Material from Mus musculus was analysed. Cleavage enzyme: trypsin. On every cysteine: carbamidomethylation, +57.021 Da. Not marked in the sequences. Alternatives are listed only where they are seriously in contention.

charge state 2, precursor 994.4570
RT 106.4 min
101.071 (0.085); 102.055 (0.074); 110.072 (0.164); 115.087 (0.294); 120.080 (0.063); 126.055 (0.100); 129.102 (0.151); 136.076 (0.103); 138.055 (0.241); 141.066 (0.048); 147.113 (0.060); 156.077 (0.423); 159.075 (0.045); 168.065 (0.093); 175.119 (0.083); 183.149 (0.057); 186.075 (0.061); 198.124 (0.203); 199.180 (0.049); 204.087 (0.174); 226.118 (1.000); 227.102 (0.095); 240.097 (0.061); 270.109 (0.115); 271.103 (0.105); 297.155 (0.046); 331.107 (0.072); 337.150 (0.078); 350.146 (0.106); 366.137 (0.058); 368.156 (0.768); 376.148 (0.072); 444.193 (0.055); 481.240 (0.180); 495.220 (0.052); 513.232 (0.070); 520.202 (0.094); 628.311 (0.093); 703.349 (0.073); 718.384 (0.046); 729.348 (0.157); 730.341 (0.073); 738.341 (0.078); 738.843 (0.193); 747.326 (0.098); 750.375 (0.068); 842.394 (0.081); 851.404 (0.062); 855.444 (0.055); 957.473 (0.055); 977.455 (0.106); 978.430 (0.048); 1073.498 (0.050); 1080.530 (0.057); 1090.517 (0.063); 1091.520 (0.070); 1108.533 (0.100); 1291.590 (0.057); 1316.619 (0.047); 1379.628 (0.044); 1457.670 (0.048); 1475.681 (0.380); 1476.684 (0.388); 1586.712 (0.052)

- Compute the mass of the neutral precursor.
  1986.899 Da, obtained as 2 × (m/z − 1.00728).

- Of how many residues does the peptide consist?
  It contains 18 residues.

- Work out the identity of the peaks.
  156.077 is y1 +H | 271.103 is y2 +D | 368.156 is y3 +P | 481.240 is y4 +L | 628.311 is y5 +F | 729.348 is y6 +T | 1291.590 is y11 | 1475.681 is y13 +PS | 738.341 is y13(2+) | 159.075 is b2 +AS | 513.232 is b5 +EPQ | 350.146 is y3-18 | 1457.670 is y13-18 | 1586.712 is y14-17 | 842.394 is y15-17(2+) | 141.066 is b2-18 | 270.109 is b3-18 | 495.220 is b5-18 | 520.202 is PSGYD internal | 101.071 is immonium Q | 102.055 is immonium E | 110.072 is immonium H | 120.080 is immonium F | 136.076 is immonium Y | 1476.684 is y13 M+1

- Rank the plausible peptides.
  ASEPQPSGYDNLTFLPDH (99%)

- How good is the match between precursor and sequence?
  Calc. m/z 994.4552, error +1.8 ppm.

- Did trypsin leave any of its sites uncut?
  It has none.